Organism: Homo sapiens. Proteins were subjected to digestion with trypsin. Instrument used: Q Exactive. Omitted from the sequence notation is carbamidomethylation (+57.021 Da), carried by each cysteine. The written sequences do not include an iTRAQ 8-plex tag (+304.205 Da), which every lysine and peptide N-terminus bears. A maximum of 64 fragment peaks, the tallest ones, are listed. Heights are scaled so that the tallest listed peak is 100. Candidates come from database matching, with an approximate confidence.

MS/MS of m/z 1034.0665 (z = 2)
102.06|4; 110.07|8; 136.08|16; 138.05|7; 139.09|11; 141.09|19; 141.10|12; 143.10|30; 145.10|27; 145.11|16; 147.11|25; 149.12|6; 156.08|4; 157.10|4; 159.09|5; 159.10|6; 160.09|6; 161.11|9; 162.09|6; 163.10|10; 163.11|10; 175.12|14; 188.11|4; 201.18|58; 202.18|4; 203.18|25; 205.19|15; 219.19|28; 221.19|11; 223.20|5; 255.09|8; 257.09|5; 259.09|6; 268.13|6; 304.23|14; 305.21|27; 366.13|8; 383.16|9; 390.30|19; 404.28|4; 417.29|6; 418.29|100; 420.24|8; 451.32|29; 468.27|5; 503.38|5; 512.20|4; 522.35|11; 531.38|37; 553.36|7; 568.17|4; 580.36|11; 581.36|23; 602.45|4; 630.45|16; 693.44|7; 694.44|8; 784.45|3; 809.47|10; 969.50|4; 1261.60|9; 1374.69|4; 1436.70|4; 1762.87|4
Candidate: IYIDCYEIIEK, probability 0.99
Modifications: only the fixed ones
Chemical formula: C81[13C]14H151N19[15N]2O27S
Explained intensity: 33%
Bond coverage: 9 of 10
Neutral mass: 2066.118 Da
Order not shown by the fragments: Y6-E7
Fragment assignments: 102.06 [immonium E] | 136.08 [immonium Y] | 305.21 [intact tag] | 390.30 [a1] | 418.29 [b1] | 451.32 [y1] | 553.36 [a2] | 580.36 [y2] | 581.36 [b2] | 693.44 [y3] | 694.44 [b3] | 809.47 [b4] | 969.50 [b5] | 1261.60 [b7] | 1374.69 [b8]